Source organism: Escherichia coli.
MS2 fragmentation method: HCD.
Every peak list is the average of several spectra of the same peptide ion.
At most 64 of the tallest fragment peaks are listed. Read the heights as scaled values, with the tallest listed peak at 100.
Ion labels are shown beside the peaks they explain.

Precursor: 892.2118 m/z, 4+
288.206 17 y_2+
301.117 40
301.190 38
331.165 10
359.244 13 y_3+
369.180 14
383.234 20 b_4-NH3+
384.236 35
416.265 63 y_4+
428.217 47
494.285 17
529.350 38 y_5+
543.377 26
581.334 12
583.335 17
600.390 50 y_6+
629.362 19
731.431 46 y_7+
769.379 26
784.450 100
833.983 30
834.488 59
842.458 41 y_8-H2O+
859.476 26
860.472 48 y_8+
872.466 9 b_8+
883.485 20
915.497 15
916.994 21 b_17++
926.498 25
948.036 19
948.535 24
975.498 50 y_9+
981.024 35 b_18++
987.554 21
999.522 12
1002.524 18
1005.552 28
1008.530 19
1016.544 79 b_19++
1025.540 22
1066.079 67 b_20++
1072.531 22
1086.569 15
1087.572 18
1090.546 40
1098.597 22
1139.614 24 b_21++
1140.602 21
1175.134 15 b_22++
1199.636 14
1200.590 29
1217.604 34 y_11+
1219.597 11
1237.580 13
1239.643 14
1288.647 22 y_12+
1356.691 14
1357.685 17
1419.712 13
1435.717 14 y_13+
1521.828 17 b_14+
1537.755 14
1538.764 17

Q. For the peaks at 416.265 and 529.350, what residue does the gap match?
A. Measured gap 113.085 versus residue mass 113.084: a match to leucine or isoleucine (L/I).

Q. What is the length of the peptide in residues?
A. Residue count: 33.

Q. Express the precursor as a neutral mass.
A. Neutral mass = 4 × (m/z − 1.00728) = 3564.818 Da.

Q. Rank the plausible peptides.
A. TKGLNVMQNLLTAHPDVQAVFAQNDEMALGALR - confident

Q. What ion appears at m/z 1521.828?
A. m/z 1521.828 is due to b_14+, that is, the first 14 residues (TKGLNVMQNLLTAH), charge 1+.